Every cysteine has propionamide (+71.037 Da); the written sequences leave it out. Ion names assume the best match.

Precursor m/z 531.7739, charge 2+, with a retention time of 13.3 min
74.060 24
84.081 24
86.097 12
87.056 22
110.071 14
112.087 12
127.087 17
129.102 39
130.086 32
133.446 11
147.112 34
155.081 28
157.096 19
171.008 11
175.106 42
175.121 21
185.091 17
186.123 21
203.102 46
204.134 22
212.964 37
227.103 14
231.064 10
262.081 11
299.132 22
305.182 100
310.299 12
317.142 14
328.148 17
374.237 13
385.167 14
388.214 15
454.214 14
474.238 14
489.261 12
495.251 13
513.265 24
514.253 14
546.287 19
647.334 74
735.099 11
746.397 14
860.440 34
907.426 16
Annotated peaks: {"74.06": "a(1)", "84.08": "immonium K-NH3", "87.06": "immonium N", "129.10": "y(1)-H2O", "130.09": "y(1)-NH3", "147.11": "y(1)", "175.11": "a(2)", "185.09": "b(2)-H2O", "203.10": "b(2)", "299.13": "b(3)-H2O", "317.14": "b(3)", "374.24": "y(3)", "489.26": "y(4)", "546.29": "y(5)", "647.33": "y(6)", "746.40": "y(7)", "860.44": "y(8)"}
Rank 1: TTNVTGDQVK (0.99)
PTMs: none | Mass error: -1.9 ppm | Backbone bonds with an ion: 7 of 9 | Cleavage: one end was not made by the enzyme

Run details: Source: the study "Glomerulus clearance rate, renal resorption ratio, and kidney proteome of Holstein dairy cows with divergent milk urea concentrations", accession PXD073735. Sample origin: Bos taurus. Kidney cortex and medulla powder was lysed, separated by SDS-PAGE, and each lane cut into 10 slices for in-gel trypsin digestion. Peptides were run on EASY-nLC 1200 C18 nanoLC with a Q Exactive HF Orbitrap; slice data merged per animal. Sample details: strain: German Holstein; material: kidney cortex and medulla; medium: total mixed ration, 15% crude protein. Cleavage enzyme: trypsin. Mass spectrometer used: Q Exactive HF.